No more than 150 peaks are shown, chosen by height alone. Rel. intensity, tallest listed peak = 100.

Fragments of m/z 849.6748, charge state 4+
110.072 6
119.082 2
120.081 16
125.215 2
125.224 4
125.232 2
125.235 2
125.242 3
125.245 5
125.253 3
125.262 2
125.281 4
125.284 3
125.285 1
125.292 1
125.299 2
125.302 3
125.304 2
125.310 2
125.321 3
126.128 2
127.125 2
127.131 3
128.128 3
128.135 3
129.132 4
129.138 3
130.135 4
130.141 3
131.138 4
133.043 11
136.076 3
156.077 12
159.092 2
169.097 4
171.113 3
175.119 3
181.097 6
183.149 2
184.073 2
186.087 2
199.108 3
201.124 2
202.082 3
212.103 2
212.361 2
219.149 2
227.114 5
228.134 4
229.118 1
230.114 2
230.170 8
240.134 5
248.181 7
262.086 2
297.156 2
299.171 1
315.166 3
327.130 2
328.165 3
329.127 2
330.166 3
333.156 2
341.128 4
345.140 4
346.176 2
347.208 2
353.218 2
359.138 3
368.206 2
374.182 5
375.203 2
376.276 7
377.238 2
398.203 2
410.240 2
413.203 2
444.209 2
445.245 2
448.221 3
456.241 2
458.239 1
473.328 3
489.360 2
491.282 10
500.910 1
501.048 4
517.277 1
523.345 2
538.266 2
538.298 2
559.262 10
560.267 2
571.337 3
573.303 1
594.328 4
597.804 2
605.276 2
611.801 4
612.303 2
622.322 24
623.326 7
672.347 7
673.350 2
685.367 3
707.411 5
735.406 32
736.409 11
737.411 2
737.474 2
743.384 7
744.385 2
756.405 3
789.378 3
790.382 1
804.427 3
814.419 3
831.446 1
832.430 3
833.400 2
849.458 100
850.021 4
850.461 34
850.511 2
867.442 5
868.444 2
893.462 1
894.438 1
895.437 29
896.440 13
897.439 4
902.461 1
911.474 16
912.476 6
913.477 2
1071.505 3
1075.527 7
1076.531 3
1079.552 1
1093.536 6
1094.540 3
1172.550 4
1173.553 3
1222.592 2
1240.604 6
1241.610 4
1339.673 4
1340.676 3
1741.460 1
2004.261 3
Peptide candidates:
1. (tmt)-FNMIC(cam)PTFVQTDIINSLTC(cam)PAALGQFAH, secure
Modifications: a TMT 6/10/11-plex tag on the N-terminus, carbamidomethylation on C5 and carbamidomethylation on C19; Molecular formula: C149[13C]4H236N37[15N]O43S3; Matched intensity: 61%; Bonds covered: 18 of 27; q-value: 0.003; Source protein: 15-hydroxyprostaglandin dehydrogenase [NAD(+)] (zgc:56585, A0A8C5BE38); Residues: 260-287; Organism: Gadus morhua; Neutral mass: 3394.670 Da; Termini: one end was not made by the enzyme
Interpreted peaks:
imm H: 110.07
imm F: 120.08
tag reporter: 126.13
tag reporter: 127.13
tag reporter: 127.13
tag reporter: 128.13
tag reporter: 128.14
tag reporter: 129.13
tag reporter: 129.14
tag reporter: 130.14
tag reporter: 130.14
tag reporter: 131.14
imm C(cam): 133.04
y1: 156.08
int(PA): 169.10
int(LG): 171.11
int(PT-18): 181.10
int(NS-18): 184.07
int(GQ): 186.09
int(PT): 199.11
int(SL): 201.12
int(NS): 202.08
int(QT-18): 212.10
y2: 227.11
int(VQ): 228.13
int(DI): 229.12
int(QT): 230.11
tag ion: 230.17
int(PAA): 240.13
int(TC(cam)): 262.09
int(INS-18): 297.16
int(LGQ): 299.17
int(INS): 315.17
int(QTD-18): 327.13
y6-17^2+: 328.17
int(C(cam)PA): 329.13
int(TDI): 330.17
int(GQF): 333.16
int(C(cam)PT-18): 341.13
int(QTD): 345.14
int(PTF): 346.18
int(PAAL): 353.22
int(C(cam)PT): 359.14
y3: 374.18
int(FVQ): 375.20
b1: 377.24
int(PAALG): 410.24
int(VQTD): 444.21
int(PTFV): 445.25
y9^2+: 456.24
b2: 491.28
int(PAALGQ): 538.30
y5: 559.26
y5 isotope: 560.27
int(PTFVQ): 573.30
a3: 594.33
b3: 622.32
b3 isotope: 623.33
y6: 672.35
y6 isotope: 673.35
a4: 707.41
b4: 735.41
b4 isotope: 736.41
b4 2nd isotope: 737.41
y7: 743.38
y7 isotope: 744.39
y8: 814.42
a5: 867.44
a5 isotope: 868.44
b5: 895.44
b5 isotope: 896.44
b5 2nd isotope: 897.44
y9: 911.47
y9 isotope: 912.48
y9 2nd isotope: 913.48
y10: 1071.51
b7-18: 1075.53
b7-18 isotope: 1076.53
b7: 1093.54
b7 isotope: 1094.54
y11: 1172.55
y11 isotope: 1173.55
b8-18: 1222.59
b8: 1240.60
b8 isotope: 1241.61
b9: 1339.67
b9 isotope: 1340.68

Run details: Sample from Gadus morhua. The digest was prepared with trypsin. Recorded with HCD fragmentation (instrument: Q Exactive).